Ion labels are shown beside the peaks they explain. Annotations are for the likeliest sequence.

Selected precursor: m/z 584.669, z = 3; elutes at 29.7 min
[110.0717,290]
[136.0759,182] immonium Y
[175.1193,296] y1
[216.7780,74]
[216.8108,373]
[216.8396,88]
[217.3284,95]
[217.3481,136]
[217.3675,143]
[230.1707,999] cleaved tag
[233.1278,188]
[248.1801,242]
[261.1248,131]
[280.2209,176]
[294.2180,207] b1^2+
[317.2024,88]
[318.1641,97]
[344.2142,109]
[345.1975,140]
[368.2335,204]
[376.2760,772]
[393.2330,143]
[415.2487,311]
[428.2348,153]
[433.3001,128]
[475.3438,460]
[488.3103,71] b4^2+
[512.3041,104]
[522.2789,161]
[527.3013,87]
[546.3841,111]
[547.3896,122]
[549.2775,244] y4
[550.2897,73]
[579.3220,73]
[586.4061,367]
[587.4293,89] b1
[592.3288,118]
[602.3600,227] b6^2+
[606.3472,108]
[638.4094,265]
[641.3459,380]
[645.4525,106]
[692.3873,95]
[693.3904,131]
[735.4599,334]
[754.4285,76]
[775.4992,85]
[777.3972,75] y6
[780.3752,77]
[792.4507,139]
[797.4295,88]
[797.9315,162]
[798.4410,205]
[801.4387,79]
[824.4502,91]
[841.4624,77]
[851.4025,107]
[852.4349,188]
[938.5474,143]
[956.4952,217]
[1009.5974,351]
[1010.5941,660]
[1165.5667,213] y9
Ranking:
#1 (tmt)-K(tmt)PQYLDTC(cam)IR: 90%
Modifications: a TMT 6/10/11-plex tag on the N-terminus, a TMT 6/10/11-plex tag on K1 and carbamidomethylation on C8
Formula: C72[13C]8H132N18[15N]2O21S
Cleavages seen: 4 of 9
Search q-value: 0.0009
Order not fixed by the main ion series: P2-Y4, L5-D6, T7-I9

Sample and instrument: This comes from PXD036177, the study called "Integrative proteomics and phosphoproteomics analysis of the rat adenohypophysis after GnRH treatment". Sample source (organism): Rattus norvegicus. Conditions of this sample: material: adenohypophysis; multiplexed conditions: negative control and GnRH (gonadorelin) treated. Digestion of the proteins employed trypsin. Instrument used: Q Exactive HF. Fragmentation used: HCD.